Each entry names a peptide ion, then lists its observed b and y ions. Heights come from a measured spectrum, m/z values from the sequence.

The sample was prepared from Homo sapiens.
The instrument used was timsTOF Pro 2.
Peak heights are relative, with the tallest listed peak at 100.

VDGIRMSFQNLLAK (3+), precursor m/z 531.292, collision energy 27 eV
215.103 100 b2
272.124 30 b3
331.234 95 y3
417.248 45 y7^2
558.361 45 y5
604.334 30 y10^2
686.420 20 y6
689.387 76 y12^2
746.901 95 y13^2
759.382 41 b7
1034.509 57 b9

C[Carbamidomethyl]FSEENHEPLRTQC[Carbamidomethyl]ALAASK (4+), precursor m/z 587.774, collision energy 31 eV
234.145 23 y2
305.182 21 y3
308.106 36 b2
376.219 34 y4
395.138 22 b3
452.666 38 b7^2
489.303 34 y5
517.188 26 b8^2
524.181 16 b4
560.340 10 y6
653.224 12 b5
658.361 100 y12^2
720.371 28 y7
722.882 25 y13^2
767.266 12 b6
791.412 32 y14^2
894.875 22 b14^2
912.955 24 y16^2
930.394 28 b15^2
949.477 3 y9
977.476 26 y17^2
986.936 16 b16^2
1020.992 22 y18^2
1022.454 13 b17^2
1033.368 11 b8

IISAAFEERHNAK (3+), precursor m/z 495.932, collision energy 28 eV
314.207 20 b3
332.193 6 y3
377.701 16 y6^2
456.282 8 b5
469.252 6 y4
509.272 6 b9^2
515.757 12 y8^2
551.275 20 y9^2
586.794 18 y10^2
630.310 100 y11^2
686.852 16 y12^2
754.395 11 y6
883.438 7 y7
1030.506 16 y8
1101.544 10 y9
1172.581 3 y10

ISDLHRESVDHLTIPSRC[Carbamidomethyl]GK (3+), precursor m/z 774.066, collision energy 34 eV
429.234 24 b4
576.786 47 b10^2
584.816 87 y10^2
645.315 89 b11^2
701.857 100 b12^2
704.351 30 y6
752.381 52 b13^2
799.901 25 y14^2
808.923 78 b14^2
817.435 57 y7
918.483 31 y8
938.469 37 b8
1031.567 6 y9
1152.564 34 b10
1168.625 24 y10

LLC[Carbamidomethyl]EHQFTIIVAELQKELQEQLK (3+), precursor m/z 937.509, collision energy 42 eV
227.175 90 b2
517.298 27 y4
571.787 100 b9^2
572.322 52 y9^2
677.863 89 b11^2
713.382 61 b12^2
728.904 45 y12^2
758.441 62 y6
778.438 22 y13^2
781.366 55 b6
834.445 55 b14^2
887.483 59 y7
928.435 75 b7
942.046 45 y16^2
962.522 32 b16^2
1015.578 8 y8
1015.580 54 y17^2
1029.482 38 b8
1142.566 30 b9
1143.637 31 y9
1147.614 35 b19^2
1255.650 44 b10
1276.165 32 b21^2

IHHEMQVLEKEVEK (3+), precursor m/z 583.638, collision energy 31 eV
251.150 51 b2
388.209 56 b3
388.679 91 b6^2
487.282 78 y8^2
494.755 93 b8^2
517.252 74 b4
632.361 26 y5
648.292 65 b5
737.380 61 b12^2
749.882 90 y12^2
761.404 71 y6
776.351 100 b6
801.901 77 b13^2
818.412 90 y13^2
874.488 76 y7
875.419 50 b7
973.556 61 y8
988.503 43 b8
1117.546 70 b9
1232.656 60 y10